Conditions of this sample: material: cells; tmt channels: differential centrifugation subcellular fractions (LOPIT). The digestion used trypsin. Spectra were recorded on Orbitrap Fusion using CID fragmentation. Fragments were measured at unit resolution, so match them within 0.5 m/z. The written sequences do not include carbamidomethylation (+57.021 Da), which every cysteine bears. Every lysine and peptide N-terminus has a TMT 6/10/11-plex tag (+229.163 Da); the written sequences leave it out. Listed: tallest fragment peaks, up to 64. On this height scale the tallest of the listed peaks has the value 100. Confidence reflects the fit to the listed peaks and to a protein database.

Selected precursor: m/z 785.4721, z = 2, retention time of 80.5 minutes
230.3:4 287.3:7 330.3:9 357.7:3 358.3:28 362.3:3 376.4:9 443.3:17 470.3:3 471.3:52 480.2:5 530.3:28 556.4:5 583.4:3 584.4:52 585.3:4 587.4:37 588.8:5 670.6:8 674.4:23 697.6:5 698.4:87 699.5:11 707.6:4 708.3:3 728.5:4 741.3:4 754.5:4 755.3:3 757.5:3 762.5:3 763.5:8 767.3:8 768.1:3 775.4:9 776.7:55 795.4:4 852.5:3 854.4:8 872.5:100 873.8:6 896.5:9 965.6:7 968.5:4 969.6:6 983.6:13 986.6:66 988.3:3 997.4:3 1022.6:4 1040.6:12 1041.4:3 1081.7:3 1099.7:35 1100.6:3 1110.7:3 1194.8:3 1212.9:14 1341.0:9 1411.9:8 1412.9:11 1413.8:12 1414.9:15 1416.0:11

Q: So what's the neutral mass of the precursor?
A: 1568.930 Da, calculated as (m/z − 1.00728) × 2.

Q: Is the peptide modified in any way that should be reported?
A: Modifications to report: none.

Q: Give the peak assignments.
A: 376.4 [y1 +K], 530.3 [y3 +PG], 587.4 [y4 +G], 674.4 [y5 +S], 775.4 [y6 +T], 872.5 [y7 +P], 986.6 [y8 +N], 1099.7 [y9 +I], 1212.9 [y10 +I], 287.3 [b1 +G], 358.3 [b2 +A], 471.3 [b3 +I], 584.4 [b4 +I], 698.4 [b5 +N], 795.4 [b6 +P], 896.5 [b7 +T], 983.6 [b8 +S], 1040.6 [b9 +G], 757.5 [y6-18], 854.4 [y7-18], 968.5 [y8-18], 969.6 [y8-17], 1081.7 [y9-18], 965.6 [b8-18], 1022.6 [b9-18], 330.3 [a2], 443.3 [a3], 556.4 [a4], 776.7 [precursor-18^2+], 585.3 [b4 isotope], 699.5 [b5 isotope], 1041.4 [b9 isotope], 1100.6 [y9 isotope]

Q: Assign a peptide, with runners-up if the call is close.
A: GAIINPTSGPGK
How sure: 99%
Runners-up: none found

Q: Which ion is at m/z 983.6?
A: The signal at m/z 983.6 corresponds to b8, namely the first 8 residues (GAIINPTS), charge 1+.

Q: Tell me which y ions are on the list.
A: y1, y3, y4, y5, y6, y7, y8, y9 and y10.

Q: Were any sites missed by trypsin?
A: No, none.